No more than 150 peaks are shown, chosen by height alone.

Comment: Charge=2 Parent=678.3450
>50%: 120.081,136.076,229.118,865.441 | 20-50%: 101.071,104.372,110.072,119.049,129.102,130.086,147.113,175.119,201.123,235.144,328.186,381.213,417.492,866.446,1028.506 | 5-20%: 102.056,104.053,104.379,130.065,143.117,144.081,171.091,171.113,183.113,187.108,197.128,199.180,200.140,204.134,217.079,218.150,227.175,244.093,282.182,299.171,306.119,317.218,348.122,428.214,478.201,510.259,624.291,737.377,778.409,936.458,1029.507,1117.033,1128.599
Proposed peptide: IDVYGALNEYAK (confidence 99%)
Chemical formula: C62H94N14O20; Intensity explained: 50%; Bonds covered: 8 of 11; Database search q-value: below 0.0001; Measured neutral mass: 1354.675 Da; Stretches of unproven order: I1-D2, G5-A6, L7-N8
What each peak is: 229.118 b2 | 136.076 Y immonium | 865.441 y8 | 201.123 a2 | 129.102 y1-H2O | 1028.506 y9 | 147.113 y1 | 866.446 y8 isotope | 328.186 b3 | 130.086 y1-NH3 | 381.213 y3 | 218.150 y2 | 510.259 y4 | 737.377 y6 | 200.140 y2-H2O | 1029.507 y9 isotope | 102.056 E immonium | 244.093 internal NE | 428.214 internal ALNE | 299.171 internal ALN

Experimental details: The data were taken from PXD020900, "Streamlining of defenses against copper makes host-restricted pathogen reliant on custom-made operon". Sampled organism(s): Bordetella bronchiseptica. French press lysis; ultracentrifugation into soluble and insoluble fractions; short SDS-PAGE stacking, one gel slice per sample, in-gel trypsin digestion; nanoLC C18 500 mm, 170 min gradient; Q Exactive HCD top-15 DDA. The sample: material: cells; medium: Stainer-Scholte medium. The protease used was trypsin. Tandem mass spectra were obtained on Q Exactive.